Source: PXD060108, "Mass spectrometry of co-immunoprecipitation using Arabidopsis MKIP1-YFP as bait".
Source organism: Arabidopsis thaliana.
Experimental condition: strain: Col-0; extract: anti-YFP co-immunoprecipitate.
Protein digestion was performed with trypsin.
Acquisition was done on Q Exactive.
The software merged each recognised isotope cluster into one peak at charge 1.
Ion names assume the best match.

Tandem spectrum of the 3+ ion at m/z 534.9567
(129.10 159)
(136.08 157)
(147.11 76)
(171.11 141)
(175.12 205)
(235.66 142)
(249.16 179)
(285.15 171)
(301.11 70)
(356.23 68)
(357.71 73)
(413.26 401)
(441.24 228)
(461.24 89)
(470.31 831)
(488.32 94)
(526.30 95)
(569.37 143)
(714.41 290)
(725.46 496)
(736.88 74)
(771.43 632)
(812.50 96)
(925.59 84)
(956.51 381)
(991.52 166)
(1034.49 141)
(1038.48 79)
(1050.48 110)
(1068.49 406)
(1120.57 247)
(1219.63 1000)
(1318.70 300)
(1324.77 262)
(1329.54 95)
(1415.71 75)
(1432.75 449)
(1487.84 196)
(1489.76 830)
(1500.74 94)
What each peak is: 175.12 is y1 | 470.31 is y4 | 235.66 is y4 2+ | 569.37 is y5 | 1120.57 is y10 | 1219.63 is y11 | 1318.70 is y12 | 1432.75 is y13 | 1489.76 is y14 | 171.11 is b2 | 285.15 is b3 | 1034.49 is b10 | 356.23 is y3-NH3 | 1415.71 is y13-NH3 | 736.88 is y14-NH3 2+
Peptide matches: {"LGNVVEGNTQVPVVR + a sodium ion in place of a proton (+21.982 Da) (site open)": "high, 90%"}